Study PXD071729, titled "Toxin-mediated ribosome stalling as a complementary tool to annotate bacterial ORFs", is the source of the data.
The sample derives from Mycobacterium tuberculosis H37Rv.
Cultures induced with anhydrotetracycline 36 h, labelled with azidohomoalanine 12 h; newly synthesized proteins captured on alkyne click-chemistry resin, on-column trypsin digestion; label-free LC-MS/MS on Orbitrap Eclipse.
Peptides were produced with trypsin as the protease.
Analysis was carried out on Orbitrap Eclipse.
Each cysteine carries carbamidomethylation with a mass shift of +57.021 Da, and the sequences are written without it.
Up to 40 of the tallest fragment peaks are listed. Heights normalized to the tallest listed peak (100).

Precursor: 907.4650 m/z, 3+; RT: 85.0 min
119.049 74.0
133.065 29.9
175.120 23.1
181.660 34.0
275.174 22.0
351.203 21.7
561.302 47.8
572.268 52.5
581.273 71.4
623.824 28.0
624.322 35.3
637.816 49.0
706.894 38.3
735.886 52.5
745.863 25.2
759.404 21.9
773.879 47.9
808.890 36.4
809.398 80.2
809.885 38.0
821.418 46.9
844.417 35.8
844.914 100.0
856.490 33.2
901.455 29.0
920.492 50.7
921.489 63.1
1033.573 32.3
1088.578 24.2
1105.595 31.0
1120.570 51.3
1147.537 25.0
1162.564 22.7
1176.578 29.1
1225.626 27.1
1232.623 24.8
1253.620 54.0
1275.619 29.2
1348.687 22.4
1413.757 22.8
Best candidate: INHVHTGGNSSGIVDGAALVM(+15.99)IGSAAAGK
Posterior probability: 90%
PTMs: oxidation on M21
Molecular formula: C114H190N36O39S
Calculated mass: 2719.3712 Da
Precursor error: +0.7 ppm
Share of listed intensity explained: 37%
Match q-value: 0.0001
From protein: Putative acyltransferase Rv0859 (fadA, O53871)
Position in protein: 248-276
Residues the ladder does not order: I1-G7, G8-G12, V14-A17, M21-I22, G23-A26, A27-K29
Peak annotations: 581.273: b12++, 572.268: b12-H2O++, 1120.570: y25-NH3++, 920.492: y10, 637.816: b13++, 561.302: y7, 821.418: y9, 808.890: b17++, 844.417: b18++, 856.490: y10-CH4SO, 1033.573: y11, 901.455: parent-H2O+++, 275.174: y3, 759.404: b7